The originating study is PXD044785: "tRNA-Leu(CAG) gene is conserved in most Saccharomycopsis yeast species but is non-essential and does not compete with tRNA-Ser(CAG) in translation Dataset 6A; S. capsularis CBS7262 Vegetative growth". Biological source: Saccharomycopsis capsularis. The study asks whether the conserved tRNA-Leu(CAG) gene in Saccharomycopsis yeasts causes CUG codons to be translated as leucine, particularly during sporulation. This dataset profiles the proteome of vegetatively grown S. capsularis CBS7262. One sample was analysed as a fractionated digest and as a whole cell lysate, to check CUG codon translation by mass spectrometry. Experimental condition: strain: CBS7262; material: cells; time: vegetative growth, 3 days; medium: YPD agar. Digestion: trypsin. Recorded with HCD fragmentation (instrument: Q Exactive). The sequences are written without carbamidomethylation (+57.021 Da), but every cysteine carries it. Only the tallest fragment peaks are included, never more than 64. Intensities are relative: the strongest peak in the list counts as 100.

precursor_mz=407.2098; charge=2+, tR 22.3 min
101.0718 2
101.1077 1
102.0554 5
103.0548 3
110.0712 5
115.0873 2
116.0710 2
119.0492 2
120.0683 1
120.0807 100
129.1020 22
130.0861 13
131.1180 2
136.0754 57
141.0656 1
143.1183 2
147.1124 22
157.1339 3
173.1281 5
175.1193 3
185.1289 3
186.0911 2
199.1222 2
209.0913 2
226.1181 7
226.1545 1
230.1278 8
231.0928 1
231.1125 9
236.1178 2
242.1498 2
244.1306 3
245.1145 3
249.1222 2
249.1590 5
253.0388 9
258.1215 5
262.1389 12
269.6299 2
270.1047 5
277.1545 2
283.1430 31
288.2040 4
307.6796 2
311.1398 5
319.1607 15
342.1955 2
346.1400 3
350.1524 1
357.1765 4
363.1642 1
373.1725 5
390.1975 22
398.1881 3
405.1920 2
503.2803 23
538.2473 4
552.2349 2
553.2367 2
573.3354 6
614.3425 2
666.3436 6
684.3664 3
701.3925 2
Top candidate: FYIAGDK (prob. 99%)
Modified residues: none
Formula: C39H56N8O11
Monoisotopic mass: 812.4069 Da
Precursor mass error: -2.2 ppm
Cleavages seen: 6 of 6
Measured neutral mass: 812.405 Da
Residues the ladder does not order: none
Peak annotations: y1 at 147.1124, y2 at 262.1389, y3 at 319.1607, y4 at 390.1975, y5 at 503.2803, y6 at 666.3436, b2 at 311.1398, y1-H2O at 129.1020, y1-NH3 at 130.0861, y2-H2O at 244.1306, y2-NH3 at 245.1145, y4-NH3 at 373.1725, a2 at 283.1430, int IA-CO at 157.1339, int IA at 185.1289, int IAG at 242.1498, int YI-CO at 249.1590, int YI at 277.1545, int IAGD at 357.1765, imm. K at 101.1077, imm. F at 120.0807, imm. Y at 136.0754